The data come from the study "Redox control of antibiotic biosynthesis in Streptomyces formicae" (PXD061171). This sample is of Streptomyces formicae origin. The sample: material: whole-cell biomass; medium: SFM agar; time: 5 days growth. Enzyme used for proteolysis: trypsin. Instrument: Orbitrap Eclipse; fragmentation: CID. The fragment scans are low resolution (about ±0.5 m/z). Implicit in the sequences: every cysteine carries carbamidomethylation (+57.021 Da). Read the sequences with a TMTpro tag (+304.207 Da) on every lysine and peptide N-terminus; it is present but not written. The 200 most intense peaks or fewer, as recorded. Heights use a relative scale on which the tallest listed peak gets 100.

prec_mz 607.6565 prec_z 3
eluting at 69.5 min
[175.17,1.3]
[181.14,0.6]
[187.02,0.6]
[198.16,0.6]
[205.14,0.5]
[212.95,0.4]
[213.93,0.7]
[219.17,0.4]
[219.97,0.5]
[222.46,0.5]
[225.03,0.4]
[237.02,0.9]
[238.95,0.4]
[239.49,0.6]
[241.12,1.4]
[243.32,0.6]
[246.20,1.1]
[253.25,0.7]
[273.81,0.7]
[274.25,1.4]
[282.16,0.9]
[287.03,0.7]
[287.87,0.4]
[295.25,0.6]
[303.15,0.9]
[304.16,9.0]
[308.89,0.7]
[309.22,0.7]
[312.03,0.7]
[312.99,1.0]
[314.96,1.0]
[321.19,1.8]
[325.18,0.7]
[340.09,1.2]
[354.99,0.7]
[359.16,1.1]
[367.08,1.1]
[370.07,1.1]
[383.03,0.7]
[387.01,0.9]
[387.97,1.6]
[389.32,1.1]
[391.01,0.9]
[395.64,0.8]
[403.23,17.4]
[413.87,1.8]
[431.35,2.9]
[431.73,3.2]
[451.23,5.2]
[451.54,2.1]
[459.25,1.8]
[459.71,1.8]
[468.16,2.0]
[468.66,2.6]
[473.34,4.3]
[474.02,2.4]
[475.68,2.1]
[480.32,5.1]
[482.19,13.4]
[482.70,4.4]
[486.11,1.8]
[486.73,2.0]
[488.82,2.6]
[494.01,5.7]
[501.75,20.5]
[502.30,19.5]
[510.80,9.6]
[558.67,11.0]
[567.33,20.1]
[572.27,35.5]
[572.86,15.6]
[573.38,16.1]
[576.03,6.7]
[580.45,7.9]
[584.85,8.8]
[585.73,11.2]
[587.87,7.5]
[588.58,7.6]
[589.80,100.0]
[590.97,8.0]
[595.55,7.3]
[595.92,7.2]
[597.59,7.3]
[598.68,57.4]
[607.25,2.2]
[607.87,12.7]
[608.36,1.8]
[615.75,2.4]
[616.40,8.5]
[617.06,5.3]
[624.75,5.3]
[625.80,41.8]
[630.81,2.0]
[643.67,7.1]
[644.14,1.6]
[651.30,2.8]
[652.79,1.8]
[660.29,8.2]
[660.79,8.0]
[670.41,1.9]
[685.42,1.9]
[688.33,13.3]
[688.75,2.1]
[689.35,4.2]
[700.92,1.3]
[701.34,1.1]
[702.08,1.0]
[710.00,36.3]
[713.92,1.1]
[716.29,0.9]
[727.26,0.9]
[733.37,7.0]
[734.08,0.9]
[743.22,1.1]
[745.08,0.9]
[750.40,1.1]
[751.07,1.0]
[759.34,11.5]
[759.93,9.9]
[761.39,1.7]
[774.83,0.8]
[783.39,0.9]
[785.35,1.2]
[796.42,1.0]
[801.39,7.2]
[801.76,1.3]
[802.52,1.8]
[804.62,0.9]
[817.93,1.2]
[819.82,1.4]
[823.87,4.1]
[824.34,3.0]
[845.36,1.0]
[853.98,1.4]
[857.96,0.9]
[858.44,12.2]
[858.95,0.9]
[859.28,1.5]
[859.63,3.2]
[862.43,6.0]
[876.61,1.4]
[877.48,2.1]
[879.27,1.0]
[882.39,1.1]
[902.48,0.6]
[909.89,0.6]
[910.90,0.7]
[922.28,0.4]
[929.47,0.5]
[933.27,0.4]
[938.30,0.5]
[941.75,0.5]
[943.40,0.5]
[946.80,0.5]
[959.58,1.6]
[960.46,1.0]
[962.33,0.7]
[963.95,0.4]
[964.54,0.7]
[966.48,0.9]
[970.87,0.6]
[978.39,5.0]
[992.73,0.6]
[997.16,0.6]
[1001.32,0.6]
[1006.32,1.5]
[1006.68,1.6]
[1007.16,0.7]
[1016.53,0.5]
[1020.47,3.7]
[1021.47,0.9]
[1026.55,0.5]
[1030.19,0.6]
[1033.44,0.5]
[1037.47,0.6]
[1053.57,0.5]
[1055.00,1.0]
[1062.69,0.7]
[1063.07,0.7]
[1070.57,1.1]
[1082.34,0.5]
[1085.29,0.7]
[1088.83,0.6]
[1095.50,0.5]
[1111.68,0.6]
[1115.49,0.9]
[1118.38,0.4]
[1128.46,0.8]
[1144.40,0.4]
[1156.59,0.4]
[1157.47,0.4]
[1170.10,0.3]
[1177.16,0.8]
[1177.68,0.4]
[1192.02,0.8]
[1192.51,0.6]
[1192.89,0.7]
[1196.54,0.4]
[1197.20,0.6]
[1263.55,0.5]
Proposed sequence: EVAEETGLDAVVER
Conf.: 0.90
Calculated monoisotopic mass: 1819.9488 Da
Precursor mass error: -0.6 ppm
Bonds covered: 10 of 13
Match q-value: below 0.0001
Protein match: MutT-like domain protein (KY5_0143c, A0A291Q0F8)
Protein positions: 51-64
Species: Streptomyces formicae
Order not shown by the fragments: E1-E4
Fragment ions: b11++ 710.00, b7-H2O++ 501.75, b8++ 567.33, y4 502.30, y3 403.23, y5 573.38, y6 688.33, y8 858.44, b12++ 759.34, b7++ 510.80, y2 304.16, b10++ 660.29, y7 801.39, b4 733.37, b5 862.43, b9++ 624.75, y9++ 480.32, b13++ 823.87, b7 1020.47, b10-H2O++ 651.30, b7 M+1 1021.47